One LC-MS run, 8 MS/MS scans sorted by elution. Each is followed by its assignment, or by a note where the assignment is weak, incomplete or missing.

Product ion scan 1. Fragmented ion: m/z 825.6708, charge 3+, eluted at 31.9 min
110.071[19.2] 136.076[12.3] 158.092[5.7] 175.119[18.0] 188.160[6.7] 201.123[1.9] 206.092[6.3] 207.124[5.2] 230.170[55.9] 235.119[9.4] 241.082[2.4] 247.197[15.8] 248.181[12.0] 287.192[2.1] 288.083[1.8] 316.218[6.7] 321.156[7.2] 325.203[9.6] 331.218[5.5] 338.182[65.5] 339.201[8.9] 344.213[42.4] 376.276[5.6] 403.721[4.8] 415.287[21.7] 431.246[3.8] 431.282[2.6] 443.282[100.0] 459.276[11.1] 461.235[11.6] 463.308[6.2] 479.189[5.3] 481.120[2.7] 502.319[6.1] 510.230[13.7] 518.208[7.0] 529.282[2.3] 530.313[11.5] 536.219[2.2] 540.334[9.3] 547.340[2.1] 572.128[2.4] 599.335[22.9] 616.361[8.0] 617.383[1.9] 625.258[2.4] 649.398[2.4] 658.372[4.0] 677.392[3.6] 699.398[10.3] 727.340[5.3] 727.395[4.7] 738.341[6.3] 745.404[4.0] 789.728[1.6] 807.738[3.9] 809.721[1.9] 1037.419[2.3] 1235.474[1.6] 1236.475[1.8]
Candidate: (tmt)-NSVQSGES(ph)DS(ph)DEEEESK(tmt) at M+1
ID confidence: unlikely, 35%
Next best: (tmt)-NSVQS(ph)GES(ph)DSDEEEESK(tmt) at M+1 (unlikely, 10%); (tmt)-NSVQS(ph)GESDS(ph)DEEEESK(tmt) at M+1 (unlikely, 10%); none of these (possible, 45%)
Positional isomers that this scan does not fully resolve.
Peak labels under the best match:
376.28: y1
463.31: y2
344.21: b1
431.25: b2
530.31: b3
658.37: b4
745.40: b5
727.40: b5-H2O
316.22: a1
502.32: a3
230.17: intact tag

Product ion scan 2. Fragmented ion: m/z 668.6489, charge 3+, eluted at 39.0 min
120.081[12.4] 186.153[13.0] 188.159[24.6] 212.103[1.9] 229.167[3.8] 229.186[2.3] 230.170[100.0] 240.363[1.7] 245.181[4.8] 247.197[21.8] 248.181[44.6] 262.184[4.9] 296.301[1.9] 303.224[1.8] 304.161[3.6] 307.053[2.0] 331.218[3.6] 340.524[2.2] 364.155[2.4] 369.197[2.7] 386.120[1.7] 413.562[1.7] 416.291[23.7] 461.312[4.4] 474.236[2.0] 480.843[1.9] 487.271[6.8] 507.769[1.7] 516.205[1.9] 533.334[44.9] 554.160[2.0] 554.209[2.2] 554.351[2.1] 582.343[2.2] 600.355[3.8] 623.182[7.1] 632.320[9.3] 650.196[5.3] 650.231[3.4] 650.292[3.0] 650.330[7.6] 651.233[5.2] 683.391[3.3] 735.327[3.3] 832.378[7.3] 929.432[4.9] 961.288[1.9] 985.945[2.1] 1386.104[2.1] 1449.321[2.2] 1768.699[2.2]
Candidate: (tmt)-TSS(ph)LTQFPPSQSEER at M+1
ID confidence: unlikely, 35%
Next best: (tmt)-TS(ph)SLTQFPPSQSEER at M+1 (unlikely, 30%); (tmt)-TSSLT(ph)QFPPSQSEER at M+1 (unlikely, 25%)
Positional isomers that this scan does not fully resolve.
Peak labels under the best match:
304.16: y2
735.33: y6
832.38: y7
929.43: y8
331.22: b1
487.27: b3-H3PO4
600.36: b4-H3PO4
303.22: a1
120.08: immonium F
230.17: intact tag

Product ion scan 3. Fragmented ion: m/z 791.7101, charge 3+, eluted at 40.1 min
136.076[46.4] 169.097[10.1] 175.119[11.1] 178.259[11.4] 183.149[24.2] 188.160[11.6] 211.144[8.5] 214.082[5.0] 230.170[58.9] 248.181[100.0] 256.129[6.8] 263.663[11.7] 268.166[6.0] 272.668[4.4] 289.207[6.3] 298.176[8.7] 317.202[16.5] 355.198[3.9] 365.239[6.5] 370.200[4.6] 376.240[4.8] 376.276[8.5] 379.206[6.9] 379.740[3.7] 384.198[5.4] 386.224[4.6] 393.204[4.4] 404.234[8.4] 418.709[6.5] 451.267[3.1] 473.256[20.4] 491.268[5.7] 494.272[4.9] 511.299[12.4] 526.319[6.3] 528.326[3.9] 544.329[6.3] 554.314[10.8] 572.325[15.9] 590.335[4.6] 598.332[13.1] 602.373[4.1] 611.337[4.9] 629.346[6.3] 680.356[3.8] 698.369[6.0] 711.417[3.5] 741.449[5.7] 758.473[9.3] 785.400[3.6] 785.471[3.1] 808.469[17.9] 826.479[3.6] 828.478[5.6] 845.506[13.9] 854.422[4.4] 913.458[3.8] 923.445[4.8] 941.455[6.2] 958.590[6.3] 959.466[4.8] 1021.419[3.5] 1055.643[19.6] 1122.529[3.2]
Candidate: (tmt)-SSQPS(ph)PT(ph)AVPASDSPPTK(tmt) at M+1
ID confidence: unlikely, 15%
Next best: (tmt)-SSQPS(ph)PTAVPAS(ph)DSPPTK(tmt) at M+1 (unlikely, 10%); (tmt)-SSQPS(ph)PTAVPASDS(ph)PPTK(tmt) at M+1 (unlikely, 5%); none of these (likely, 70%)
Positional isomers that this scan does not fully resolve.
Peak labels under the best match:
376.28: y1
317.20: b1
404.23: b2
629.35: b4
386.22: b2-H2O
611.34: b4-H2O
698.37: b5-H3PO4
289.21: a1
376.24: a2
230.17: intact tag

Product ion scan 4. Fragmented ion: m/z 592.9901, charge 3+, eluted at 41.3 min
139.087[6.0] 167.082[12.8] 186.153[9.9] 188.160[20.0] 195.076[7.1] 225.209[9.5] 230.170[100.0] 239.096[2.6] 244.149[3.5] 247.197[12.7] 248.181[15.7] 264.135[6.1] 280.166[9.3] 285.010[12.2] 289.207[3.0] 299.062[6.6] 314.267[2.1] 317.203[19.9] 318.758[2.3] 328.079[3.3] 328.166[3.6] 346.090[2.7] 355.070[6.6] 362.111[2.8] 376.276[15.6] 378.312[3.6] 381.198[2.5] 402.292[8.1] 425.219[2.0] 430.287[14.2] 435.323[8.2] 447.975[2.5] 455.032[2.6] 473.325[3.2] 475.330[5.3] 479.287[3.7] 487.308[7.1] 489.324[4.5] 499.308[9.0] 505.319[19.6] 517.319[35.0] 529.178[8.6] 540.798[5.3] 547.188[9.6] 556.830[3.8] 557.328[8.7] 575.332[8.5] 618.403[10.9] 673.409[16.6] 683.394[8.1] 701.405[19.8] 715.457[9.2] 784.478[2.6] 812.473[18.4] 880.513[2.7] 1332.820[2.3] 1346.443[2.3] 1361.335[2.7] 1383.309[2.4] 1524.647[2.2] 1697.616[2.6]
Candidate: (tmt)-SLSPSPPS(ph)PLEK(tmt)
ID confidence: confident, 98%
Formula: C71[13C]8H132N15[15N]2O26P; Backbone bonds with an ion: 8 of 11
Peak labels:
376.28: y1
505.32: y2
618.40: y3
715.46: y4
317.20: b1
430.29: b2
517.32: b3
701.41: b5
487.31: y2-H2O
784.48: y5-H3PO4
499.31: b3-H2O
683.39: b5-H2O
289.21: a1
402.29: a2
489.32: a3
673.41: a5
362.11: internal PPS(ph)
230.17: intact tag

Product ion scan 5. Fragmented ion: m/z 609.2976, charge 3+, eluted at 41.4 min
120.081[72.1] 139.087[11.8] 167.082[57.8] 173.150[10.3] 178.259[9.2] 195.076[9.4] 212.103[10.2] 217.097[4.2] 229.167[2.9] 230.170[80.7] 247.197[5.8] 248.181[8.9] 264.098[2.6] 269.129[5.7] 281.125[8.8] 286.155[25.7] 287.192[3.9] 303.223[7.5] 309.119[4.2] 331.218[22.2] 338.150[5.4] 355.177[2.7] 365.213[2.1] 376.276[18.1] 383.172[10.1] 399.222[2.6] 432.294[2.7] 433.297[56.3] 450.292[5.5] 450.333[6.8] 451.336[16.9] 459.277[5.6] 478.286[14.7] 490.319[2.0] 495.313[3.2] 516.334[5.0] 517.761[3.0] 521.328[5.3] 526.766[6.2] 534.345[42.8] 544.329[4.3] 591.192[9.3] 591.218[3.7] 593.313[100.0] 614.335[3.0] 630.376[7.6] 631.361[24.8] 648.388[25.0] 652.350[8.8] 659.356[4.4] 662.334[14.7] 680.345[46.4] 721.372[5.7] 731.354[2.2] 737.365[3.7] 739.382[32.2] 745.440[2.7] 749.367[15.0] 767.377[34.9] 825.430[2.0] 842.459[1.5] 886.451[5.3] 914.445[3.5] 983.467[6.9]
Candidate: (tmt)-TFDSSFS(ph)PNTGK(tmt)
ID confidence: confident, 99%
Formula: C72[13C]8H123N16[15N]2O28P; Backbone bonds with an ion: 11 of 11
Peak labels:
376.28: y1
433.30: y2
534.35: y3
648.39: y4
745.44: y5
331.22: b1
478.29: b2
593.31: b3
680.35: b4
767.38: b5
914.45: b6
516.33: y3-H2O
630.38: y4-H2O
631.36: y4-NH3
662.33: b4-H2O
749.37: b5-H2O
983.47: b7-H3PO4
303.22: a1
450.29: a2
652.35: a4
739.38: a5
886.45: a6
212.10: internal PN
120.08: immonium F
230.17: intact tag

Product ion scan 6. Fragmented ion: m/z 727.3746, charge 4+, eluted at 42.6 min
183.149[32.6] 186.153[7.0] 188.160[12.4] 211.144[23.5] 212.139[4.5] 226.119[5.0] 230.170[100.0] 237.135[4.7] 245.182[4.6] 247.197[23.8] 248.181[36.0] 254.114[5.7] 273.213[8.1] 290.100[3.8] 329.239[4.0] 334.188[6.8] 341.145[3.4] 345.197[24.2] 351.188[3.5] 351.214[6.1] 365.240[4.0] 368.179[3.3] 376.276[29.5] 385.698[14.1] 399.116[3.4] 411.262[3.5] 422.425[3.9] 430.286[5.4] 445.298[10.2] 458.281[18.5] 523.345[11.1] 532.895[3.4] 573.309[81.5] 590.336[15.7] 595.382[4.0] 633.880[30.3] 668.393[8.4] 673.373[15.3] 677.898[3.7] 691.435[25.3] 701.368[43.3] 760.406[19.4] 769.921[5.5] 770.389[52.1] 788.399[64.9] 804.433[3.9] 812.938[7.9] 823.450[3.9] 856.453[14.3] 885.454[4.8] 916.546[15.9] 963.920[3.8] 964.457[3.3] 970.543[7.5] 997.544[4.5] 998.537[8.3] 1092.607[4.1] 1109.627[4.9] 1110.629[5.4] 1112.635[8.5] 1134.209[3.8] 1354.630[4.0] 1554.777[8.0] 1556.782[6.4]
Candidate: (tmt)-DLDQSPLVSSSDS(ph)PPRPQPAFK(tmt)
ID confidence: probable, 95%
Formula: C119[13C]8H203N30[15N]2O43P; Backbone bonds with an ion: 12 of 21
Peak labels:
376.28: y1
523.35: y2
691.44: y4
916.55: y6
633.88: y9++
345.20: b1
458.28: b2
573.31: b3
701.37: b4
788.40: b5
885.45: b6
998.54: b7
668.39: y10-H3PO4++
812.94: y13-H3PO4++
856.45: y14-H3PO4++
770.39: b5-H2O
430.29: a2
673.37: a4
760.41: a5
970.54: a7
183.15: internal PL-CO
211.14: internal PL
226.12: internal PQ
290.10: internal SSD
351.21: internal PPR
230.17: intact tag

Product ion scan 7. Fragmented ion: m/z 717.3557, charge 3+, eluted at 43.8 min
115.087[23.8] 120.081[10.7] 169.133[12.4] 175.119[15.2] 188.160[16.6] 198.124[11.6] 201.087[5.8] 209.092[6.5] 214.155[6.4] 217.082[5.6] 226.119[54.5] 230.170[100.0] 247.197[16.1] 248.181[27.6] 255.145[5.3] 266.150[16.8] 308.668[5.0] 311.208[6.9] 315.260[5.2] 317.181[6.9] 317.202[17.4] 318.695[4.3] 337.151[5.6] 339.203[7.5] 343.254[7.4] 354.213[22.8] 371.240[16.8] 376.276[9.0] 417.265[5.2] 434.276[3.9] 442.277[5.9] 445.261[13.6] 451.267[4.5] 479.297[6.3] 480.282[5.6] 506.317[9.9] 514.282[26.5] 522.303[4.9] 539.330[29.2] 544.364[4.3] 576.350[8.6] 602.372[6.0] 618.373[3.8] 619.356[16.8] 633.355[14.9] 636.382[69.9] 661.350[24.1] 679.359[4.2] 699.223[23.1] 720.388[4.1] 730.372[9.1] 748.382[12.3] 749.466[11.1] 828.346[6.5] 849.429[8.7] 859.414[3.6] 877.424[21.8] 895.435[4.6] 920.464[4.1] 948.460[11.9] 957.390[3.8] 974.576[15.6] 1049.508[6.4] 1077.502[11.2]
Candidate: (tmt)-SQS(ph)FSEAEPQLPPAPVR at M+1
ID confidence: possible, 50%
Next best: (tmt)-SQSFS(ph)EAEPQLPPAPVR at M+1 (possible, 45%)
Positional isomers that this scan does not fully resolve.
Peak labels under the best match:
175.12: y1
371.24: y3
442.28: y4
539.33: y5
636.38: y6
318.70: y6++
749.47: y7
974.58: y9
317.20: b1
445.26: b2
354.21: y3-NH3
522.30: y5-NH3
619.36: y6-NH3
514.28: b3-H3PO4
661.35: b4-H3PO4
748.38: b5-H3PO4
828.35: b5-H2O
877.42: b6-H3PO4
957.39: b6-H2O
948.46: b7-H3PO4
1077.50: b8-H3PO4
417.27: a2
198.12: internal PQ-CO
201.09: internal EA
217.08: internal SE
226.12: internal PQ
266.15: internal PPA
339.20: internal PQL
120.08: immonium F
230.17: intact tag

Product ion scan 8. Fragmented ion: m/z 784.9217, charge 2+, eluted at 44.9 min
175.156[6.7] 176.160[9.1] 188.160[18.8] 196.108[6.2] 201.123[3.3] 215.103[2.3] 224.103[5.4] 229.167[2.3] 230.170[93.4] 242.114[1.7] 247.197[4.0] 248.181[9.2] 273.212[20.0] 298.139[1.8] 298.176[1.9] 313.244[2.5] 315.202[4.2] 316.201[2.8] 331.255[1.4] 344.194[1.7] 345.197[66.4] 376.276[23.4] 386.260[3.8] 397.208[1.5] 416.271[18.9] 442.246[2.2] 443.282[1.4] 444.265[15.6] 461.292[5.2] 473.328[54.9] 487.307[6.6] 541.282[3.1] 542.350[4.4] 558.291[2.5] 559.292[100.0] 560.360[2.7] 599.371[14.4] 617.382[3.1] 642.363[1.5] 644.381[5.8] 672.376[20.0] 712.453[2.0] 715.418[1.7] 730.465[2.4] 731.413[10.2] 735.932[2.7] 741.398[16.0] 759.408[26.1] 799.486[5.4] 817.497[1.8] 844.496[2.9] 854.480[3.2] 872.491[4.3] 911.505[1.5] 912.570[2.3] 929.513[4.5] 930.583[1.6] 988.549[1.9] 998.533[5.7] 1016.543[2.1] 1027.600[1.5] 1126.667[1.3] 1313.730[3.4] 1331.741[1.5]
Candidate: (tmt)-DVDLSLGS(ph)PK(tmt)
ID confidence: confident, 99%
Formula: C60[13C]8H116N13[15N]2O24P; Backbone bonds with an ion: 9 of 9
Peak labels:
376.28: y1
473.33: y2
345.20: b1
444.27: b2
559.29: b3
672.38: b4
759.41: b5
872.49: b6
929.51: b7
542.35: y3-H3PO4
599.37: y4-H3PO4
712.45: y5-H3PO4
397.21: y5-NH3++
799.49: y6-H3PO4
912.57: y7-H3PO4
1027.60: y8-H3PO4
1126.67: y9-H3PO4
541.28: b3-H2O
741.40: b5-H2O
854.48: b6-H2O
911.51: b7-H2O
998.53: b8-H3PO4
416.27: a2
644.38: a4
731.41: a5
844.50: a6
735.93: prec-H3PO4++
201.12: internal LS
215.10: internal VD
230.17: intact tag

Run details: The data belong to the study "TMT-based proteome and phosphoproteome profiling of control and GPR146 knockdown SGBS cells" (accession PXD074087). Organism(s): Homo sapiens. The study asks how the orphan receptor GPR146 shapes protein abundance and phosphorylation signalling in human SGBS preadipocytes. Control and GPR146 knockdown cells (three replicates each) were multiplexed with TMT6plex and analysed as total proteome input and as TiO2-enriched phosphopeptides, each fractionated by high-pH reversed phase. Recorded for this sample: strain: SGBS; material: preadipocyte cells; extract: TiO2-enriched phosphopeptides; multiplexed conditions: control and GPR146 knockdown, 3 replicates each. Enzyme used for proteolysis: trypsin. Which instrument and fragmentation? Orbitrap Fusion Lumos and HCD.